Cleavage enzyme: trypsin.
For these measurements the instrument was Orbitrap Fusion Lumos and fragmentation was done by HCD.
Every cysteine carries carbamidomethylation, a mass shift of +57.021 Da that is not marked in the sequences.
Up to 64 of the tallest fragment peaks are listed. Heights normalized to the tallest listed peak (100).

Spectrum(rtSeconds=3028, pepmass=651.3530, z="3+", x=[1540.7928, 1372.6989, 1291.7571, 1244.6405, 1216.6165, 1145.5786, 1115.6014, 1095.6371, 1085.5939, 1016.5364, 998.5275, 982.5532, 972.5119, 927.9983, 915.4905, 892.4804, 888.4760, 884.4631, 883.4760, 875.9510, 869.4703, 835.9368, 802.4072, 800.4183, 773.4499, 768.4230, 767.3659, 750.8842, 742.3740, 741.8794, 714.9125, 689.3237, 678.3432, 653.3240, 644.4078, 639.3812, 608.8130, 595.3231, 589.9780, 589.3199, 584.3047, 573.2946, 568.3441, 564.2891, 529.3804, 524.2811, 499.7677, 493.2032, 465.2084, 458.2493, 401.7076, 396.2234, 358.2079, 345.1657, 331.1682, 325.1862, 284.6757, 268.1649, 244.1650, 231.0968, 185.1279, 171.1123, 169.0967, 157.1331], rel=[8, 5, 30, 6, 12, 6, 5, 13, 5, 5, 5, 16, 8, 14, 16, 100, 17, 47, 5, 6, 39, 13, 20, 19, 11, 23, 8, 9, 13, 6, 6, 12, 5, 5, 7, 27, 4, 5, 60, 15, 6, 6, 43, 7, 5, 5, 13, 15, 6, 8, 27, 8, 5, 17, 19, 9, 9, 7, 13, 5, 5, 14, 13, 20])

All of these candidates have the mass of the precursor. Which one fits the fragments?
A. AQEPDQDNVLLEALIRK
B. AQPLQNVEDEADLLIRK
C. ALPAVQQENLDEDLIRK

C fits best.

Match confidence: 99%
Explained peaks: 157.1331 a2 | 185.1279 b2 | 396.2234 int(PAVQ) | 524.2811 int(PAVQQ) | 529.3804 y4 | 589.9780 y15³⁺ | 644.4078 y5 | 653.3240 int(PAVQQE) | 678.3432 y11-NH3²⁺ | 741.8794 y12-H2O²⁺ | 742.3740 y12-NH3²⁺ | 750.8842 y12²⁺ | 773.4499 y6 | 800.4183 y13²⁺ | 835.9368 y14²⁺ | 875.9510 y15-NH3²⁺ | 884.4631 y15²⁺ | 888.4760 y7 | 1115.6014 y9 | 1244.6405 y10 | 1372.6989 y11
Looks chimeric with: VAPEEHPVLLTEAPLNPK, charge 3, m/z 652.02; its peaks: 171.1123 b2 | 244.1650 y2 | 268.1649 b3 | 358.2079 y3 | 568.3441 y5 | 639.3812 y6 | 768.4230 y7 | 869.4703 y8 | 972.5119 b9 | 982.5532 y9 | 1085.5939 b10 | 1095.6371 y10 | 1291.7571 y12